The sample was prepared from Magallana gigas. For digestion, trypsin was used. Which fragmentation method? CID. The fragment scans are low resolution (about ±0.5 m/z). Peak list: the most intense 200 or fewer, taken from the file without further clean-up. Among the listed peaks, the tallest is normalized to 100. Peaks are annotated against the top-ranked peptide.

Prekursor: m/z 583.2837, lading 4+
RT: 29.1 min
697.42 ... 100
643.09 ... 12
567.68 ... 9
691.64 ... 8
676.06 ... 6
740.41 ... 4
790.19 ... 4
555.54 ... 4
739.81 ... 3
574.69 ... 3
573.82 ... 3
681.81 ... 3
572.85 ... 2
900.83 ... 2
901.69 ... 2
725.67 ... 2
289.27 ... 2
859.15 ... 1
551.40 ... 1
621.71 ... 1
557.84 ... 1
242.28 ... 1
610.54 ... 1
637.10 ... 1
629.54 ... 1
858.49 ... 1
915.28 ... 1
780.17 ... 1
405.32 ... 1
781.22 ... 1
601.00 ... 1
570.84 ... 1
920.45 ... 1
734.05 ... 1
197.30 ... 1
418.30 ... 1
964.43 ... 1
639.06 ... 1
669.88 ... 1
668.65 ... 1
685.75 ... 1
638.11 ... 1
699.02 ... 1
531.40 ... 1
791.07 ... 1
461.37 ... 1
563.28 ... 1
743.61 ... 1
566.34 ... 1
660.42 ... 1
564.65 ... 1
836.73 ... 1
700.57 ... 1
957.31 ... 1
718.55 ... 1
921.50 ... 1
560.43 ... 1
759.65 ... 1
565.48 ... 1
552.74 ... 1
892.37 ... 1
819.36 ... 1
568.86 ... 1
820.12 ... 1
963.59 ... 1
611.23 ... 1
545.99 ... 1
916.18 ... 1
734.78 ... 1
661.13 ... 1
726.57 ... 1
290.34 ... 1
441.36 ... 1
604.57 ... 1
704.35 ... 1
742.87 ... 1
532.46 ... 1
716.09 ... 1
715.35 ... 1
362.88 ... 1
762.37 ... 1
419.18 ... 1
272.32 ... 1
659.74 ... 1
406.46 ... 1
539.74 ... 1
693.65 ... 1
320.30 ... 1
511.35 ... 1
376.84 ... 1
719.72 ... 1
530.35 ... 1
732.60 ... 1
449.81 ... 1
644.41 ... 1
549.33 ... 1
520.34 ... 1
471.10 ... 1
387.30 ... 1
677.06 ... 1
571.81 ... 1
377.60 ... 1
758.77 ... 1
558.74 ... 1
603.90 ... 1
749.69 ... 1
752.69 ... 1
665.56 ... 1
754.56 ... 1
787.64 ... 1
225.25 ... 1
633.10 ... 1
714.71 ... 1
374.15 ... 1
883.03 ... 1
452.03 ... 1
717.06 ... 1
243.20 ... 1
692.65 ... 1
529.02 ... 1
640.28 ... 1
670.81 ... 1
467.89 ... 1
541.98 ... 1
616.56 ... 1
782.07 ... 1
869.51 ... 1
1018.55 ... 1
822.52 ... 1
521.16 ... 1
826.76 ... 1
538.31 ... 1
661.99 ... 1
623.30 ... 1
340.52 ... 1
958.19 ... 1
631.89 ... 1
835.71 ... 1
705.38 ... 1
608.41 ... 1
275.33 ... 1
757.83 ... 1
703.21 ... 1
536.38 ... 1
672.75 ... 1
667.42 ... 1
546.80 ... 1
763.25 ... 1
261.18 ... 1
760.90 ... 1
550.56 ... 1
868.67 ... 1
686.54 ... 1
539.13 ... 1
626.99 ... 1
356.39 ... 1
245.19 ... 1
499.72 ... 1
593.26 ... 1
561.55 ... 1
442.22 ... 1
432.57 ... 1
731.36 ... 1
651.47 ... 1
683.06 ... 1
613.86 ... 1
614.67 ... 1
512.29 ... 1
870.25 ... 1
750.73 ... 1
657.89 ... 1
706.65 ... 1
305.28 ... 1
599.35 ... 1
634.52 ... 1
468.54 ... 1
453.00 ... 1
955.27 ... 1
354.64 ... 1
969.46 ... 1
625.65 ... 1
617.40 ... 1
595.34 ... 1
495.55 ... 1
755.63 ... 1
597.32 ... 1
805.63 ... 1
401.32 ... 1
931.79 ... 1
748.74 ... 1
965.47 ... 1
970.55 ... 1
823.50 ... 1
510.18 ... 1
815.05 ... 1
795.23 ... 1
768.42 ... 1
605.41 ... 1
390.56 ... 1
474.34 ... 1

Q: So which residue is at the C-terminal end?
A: It is arginine (R).

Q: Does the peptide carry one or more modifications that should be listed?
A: Yes, this peptide has oxidation on M13.

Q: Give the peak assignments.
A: y13³⁺ at 572.85 | y15³⁺ or y5-NH3 at 643.09 | y16³⁺ at 697.42 | y11²⁺ at 725.67 | y17³⁺ at 739.81 | b14²⁺ at 900.83

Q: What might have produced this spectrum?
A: LKYPLHENERENM[Oxidation]EIENR
Assignment confidence: 0.99

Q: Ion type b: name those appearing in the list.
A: b14.

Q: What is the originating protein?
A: (S)-3-amino-2-methylpropionate transaminase (CGI_10025808, K1QXS3), residues 193 to 210; number of other genes with the same peptide: 1.

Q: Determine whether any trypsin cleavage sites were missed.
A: After K2 and R10; 2 in total.

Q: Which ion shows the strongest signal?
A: m/z 697.42, ion y16³⁺, the last 16 residues (YPLHENERENMEIENR), charge 3+.